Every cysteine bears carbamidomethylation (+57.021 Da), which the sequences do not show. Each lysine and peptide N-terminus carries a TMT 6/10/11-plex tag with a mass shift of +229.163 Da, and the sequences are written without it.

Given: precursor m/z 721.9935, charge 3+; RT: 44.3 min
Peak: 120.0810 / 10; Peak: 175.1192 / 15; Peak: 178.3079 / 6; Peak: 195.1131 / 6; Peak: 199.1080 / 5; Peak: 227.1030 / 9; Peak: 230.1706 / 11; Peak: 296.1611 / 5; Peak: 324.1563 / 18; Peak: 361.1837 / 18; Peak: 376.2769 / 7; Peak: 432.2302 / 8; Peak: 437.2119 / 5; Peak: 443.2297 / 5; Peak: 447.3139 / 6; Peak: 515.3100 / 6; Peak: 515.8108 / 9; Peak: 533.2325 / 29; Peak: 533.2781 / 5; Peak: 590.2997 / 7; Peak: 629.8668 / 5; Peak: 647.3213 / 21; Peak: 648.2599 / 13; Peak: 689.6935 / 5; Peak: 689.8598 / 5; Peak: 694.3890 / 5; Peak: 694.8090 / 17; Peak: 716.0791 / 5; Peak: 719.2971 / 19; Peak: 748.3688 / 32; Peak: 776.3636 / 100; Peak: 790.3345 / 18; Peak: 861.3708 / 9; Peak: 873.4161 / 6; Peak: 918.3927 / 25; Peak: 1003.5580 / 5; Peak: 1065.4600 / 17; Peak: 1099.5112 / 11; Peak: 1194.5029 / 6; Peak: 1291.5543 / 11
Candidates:
#1 SDTGGEPPEFGAAADGDADR	99%
Mods: only the fixed ones | Molecular formula: C86[13C]4H135N24[15N]O37 | Monoisotopic mass: 2162.9555 Da | Error: +1.5 ppm | Bond coverage: 16 of 19 | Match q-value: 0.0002
Assignments: 776.36: b(6), 748.37: a(6), 533.23: y(5), 918.39: y(10), 647.32: b(5), 719.30: y(7), 324.16: int(EPP), 361.18: y(3), 790.33: y(8), 1065.46: y(11), 694.81: y(14)^2, 175.12: y(1), 648.26: y(6), 230.17: tag ion, 1291.55: y(13), 1099.51: b(9), 120.08: F immonium, 227.10: int(EP), 861.37: y(9), 432.23: b(2), 590.30: b(4), 873.42: b(7), 1194.50: y(12), 195.11: int(PP), 533.28: b(3), 199.11: int(EP-CO)

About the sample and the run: The sample derives from Arabidopsis thaliana. Sample details: strain: Col-4; material: seedlings; genotype: wild type; medium: half-strength Murashige and Skoog, 1% sucrose, agar; fraction: 5. Protein digestion was performed with trypsin. Fragmentation was carried out by HCD, with Orbitrap Fusion Lumos as the instrument.